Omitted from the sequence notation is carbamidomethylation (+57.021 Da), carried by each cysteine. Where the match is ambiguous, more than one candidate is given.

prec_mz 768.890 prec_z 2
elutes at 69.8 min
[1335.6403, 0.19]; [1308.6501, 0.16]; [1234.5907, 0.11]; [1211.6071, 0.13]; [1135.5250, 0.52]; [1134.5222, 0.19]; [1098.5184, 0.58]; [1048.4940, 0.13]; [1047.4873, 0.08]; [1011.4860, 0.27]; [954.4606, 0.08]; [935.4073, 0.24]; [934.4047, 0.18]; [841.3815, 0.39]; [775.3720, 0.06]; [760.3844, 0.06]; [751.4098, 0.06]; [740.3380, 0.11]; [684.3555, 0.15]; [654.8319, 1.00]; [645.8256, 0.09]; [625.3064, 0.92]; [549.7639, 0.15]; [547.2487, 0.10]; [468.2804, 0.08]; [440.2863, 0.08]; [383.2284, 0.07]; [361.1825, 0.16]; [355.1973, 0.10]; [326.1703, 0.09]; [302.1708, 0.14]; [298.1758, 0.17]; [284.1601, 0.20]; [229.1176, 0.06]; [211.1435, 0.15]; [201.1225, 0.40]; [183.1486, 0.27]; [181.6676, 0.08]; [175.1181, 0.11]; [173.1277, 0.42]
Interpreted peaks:
| m/z | ion |
|---|---|
| 175.1181 | y1 |
| 625.3064 | y5 |
| 740.3380 | y6 |
| 841.3815 | y7 |
| 954.4606 | y8 |
| 1011.4860 | y9 |
| 1098.5184 | y10 |
| 549.7639 | y10++ |
| 1211.6071 | y11 |
| 1308.6501 | y12 |
| 654.8319 | y12++ |
| 229.1176 | b2 |
| 326.1703 | b3 |
| 645.8256 | y12-H2O++ |
| 201.1225 | a2 |
| 298.1758 | a3 |
| 760.3844 | parent-NH3++ |
| 183.1486 | IP-CO internal |
| 211.1435 | IP internal |
| 355.1973 | PLSG internal |
| 468.2804 | PLSGI internal |
Suggested sequence: DIPLSGITDPSHER, very strong, 99%
Modifications: none | Chemical formula: C65H105N19O24 | Monoisotopic mass: 1535.7580 Da | Protein: DNA polymerase III subunit alpha (dnaE1, P9WNT7) | Residues: 493-506 | Precursor neutral mass: 1535.765 Da
Probably mixed in: TVTVSICQVADGER, charge 2, m/z 767.88; its peaks: b3 302.1708, y3 361.1825, y5 547.2487, y8 934.4047, y9 1047.4873, y10 1134.5222

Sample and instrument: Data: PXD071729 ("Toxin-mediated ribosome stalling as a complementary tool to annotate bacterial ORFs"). Source species: Mycobacterium tuberculosis H37Rv. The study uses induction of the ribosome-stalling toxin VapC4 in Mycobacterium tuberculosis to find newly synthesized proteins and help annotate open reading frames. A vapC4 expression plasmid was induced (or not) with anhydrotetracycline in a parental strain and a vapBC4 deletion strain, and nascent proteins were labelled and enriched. The digest was prepared with trypsin. The data come from Orbitrap Eclipse.